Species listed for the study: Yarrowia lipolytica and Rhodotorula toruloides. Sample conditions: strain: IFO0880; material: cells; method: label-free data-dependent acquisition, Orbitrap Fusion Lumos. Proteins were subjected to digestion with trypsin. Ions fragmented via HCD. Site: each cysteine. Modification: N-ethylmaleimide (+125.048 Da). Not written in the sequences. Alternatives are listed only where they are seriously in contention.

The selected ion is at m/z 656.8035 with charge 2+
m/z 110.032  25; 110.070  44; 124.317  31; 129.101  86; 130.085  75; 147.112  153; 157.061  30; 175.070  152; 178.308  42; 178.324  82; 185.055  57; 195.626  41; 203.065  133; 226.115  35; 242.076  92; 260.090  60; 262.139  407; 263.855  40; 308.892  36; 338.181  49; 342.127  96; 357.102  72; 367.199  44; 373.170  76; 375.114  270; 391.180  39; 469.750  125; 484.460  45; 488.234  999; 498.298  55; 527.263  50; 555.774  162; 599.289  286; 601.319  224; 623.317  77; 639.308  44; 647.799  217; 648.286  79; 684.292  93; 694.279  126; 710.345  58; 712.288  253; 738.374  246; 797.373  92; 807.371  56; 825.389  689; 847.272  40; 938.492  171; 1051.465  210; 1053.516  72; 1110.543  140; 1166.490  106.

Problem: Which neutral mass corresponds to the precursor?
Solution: Taking the proton mass 1.00728 off the m/z and then multiplying by 2 gives 1311.592 Da.

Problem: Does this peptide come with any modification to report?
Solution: The answer is no.

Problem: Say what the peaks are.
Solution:
- 110.07: imm H
- 129.10: y1-H2O
- 130.09: y1-NH3
- 147.11: y1
- 175.07: a2
- 185.06: b2-H2O
- 203.07: b2
- 242.08: b3-H2O
- 260.09: b3
- 262.14: y2
- 338.18: internal LSH
- 342.13: internal PED
- 357.10: b4-H2O
- 373.17: y3-H2O
- 375.11: b4
- 391.18: y3
- 469.75: y8++
- 488.23: y4
- 527.26: y9++
- 555.77: y10++
- 599.29: y11++
- 601.32: y5
- 647.80: parent-H2O++
- 648.29: parent-NH3++
- 684.29: a7
- 694.28: b7-H2O
- 712.29: b7
- 738.37: y6
- 807.37: b8-H2O
- 938.49: y8
- 1051.47: b10
- 1053.52: y9
- 1110.54: y10
- 1166.49: b11

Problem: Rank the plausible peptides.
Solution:
- DSGDLSHLPEDK (99%)

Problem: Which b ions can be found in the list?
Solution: b2, b3, b4, b7, b10 and b11.